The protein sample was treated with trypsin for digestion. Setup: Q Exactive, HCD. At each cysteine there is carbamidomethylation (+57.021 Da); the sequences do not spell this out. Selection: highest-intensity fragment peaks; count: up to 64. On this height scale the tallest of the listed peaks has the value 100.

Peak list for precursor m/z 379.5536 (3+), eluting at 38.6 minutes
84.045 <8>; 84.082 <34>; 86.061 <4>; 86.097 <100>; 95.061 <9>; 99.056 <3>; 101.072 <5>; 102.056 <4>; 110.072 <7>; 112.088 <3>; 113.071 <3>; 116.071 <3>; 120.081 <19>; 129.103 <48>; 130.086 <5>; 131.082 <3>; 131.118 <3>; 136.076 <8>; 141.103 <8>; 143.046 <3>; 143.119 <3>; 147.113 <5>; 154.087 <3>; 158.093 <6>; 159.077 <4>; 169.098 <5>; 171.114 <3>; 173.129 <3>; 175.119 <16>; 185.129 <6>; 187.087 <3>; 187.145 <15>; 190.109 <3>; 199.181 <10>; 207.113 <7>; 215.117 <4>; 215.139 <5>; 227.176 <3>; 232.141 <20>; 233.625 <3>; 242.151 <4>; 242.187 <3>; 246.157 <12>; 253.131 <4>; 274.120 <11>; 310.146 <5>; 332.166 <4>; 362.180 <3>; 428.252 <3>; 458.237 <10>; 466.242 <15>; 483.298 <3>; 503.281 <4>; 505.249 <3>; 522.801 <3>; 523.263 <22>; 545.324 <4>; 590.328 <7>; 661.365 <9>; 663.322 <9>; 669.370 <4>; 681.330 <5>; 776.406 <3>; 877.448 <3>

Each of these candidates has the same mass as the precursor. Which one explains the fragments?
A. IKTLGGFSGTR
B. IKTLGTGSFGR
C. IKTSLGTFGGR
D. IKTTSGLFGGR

The answer is B. How many b and y ions match? 3 for A, 8 for B, 3 for C and 3 for D.

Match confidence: 98%
Assignments: 84.082 -> imm K-NH3, 86.097 -> imm L/I, 112.088 -> imm R-NH3, 120.081 -> imm F, 131.082 -> int. GT-CO, 143.119 -> int. LG-CO, 158.093 -> y1-NH3, 159.077 -> int. GT, 171.114 -> int. LG, 175.119 -> y1, 187.145 -> int. TL-CO, 190.109 -> y3(2+), 215.117 -> y2-NH3, 215.139 -> int. TL, 232.141 -> y2, 233.625 -> y4(2+), 242.187 -> b2, 253.131 -> y5-H2O(2+), 332.166 -> y7-H2O(2+), 362.180 -> y3-NH3, 466.242 -> y4, 503.281 -> y10-H2O(2+), 505.249 -> y5-H2O, 523.263 -> y5, 663.322 -> y7-H2O, 681.330 -> y7, 776.406 -> y8-H2O, 877.448 -> y9-H2O